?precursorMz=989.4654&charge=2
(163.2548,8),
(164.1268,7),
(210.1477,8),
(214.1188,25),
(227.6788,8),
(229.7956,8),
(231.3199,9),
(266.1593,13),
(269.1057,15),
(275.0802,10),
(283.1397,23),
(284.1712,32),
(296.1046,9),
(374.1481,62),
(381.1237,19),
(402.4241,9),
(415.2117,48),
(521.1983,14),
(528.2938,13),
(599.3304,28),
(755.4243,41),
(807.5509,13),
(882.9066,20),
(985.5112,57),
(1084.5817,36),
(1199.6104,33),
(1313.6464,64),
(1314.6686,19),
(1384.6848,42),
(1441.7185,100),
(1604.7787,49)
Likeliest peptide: VNC[+57.0215]YGANDVTEGVAIMHK
How sure: almost certain
Molecular formula: C83H132N24O28S2 | Monoisotopic mass: 1976.9084 Da | Mass error: +3.9 ppm | Cleavages seen: 13 of 17 | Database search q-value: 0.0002 | Species: Anaerostipes caccae | Precursor neutral mass: 1976.916 Da
Peak identities: 214.1188 = b2; 266.1593 = y2-H2O; 269.1057 = internal MH; 275.0802 = internal NC[+57.0215]; 284.1712 = y2; 374.1481 = b3; 381.1237 = internal C[+57.0215]YG; 415.2117 = y3; 528.2938 = y4; 599.3304 = y5; 755.4243 = y7; 882.9066 = y16²⁺; 985.5112 = y9; 1084.5817 = y10; 1199.6104 = y11; 1313.6464 = y12; 1384.6848 = y13; 1441.7185 = y14; 1604.7787 = y15

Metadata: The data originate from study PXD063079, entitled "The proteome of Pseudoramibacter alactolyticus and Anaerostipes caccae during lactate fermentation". The study's record names Anaerostipes caccae and Pseudoramibacter alactolyticus. Mid-exponential cell pellets lysed by bead beating in deoxycholate/B-PER, TCA precipitation, reduction/alkylation, trypsin digestion, C18 tip cleanup; label-free nanoLC-MS/MS on Q Exactive, C18, positive mode, Top10 DDA. Sample details: material: cells; time: mid-exponential phase. Digestion protease: trypsin. How were the spectra acquired? On Q Exactive, using HCD.